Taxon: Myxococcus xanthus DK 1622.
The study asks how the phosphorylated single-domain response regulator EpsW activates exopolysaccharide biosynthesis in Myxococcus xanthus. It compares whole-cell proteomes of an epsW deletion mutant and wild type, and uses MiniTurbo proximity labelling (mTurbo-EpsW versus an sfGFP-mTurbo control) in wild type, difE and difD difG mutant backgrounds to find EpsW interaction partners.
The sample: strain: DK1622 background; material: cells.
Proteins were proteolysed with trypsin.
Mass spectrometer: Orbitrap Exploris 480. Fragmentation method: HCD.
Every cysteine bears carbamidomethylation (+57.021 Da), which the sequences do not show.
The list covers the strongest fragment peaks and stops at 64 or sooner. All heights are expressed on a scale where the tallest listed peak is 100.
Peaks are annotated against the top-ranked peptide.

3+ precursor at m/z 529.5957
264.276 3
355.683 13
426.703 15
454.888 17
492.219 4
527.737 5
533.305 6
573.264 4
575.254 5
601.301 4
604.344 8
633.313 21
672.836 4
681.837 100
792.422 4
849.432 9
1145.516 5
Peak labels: 426.703 b8 2+, 492.219 b9 2+, 527.737 b10 2+, 533.305 y5, 601.301 b5, 604.344 y6, 849.432 y9
Suggested sequence: LDRDTHGGMATTVGR
Reliability: strong, 90%
PTMs: none
Precursor error: +1.4 ppm
Share of listed intensity explained: 23%
Bond coverage: 5 of 14
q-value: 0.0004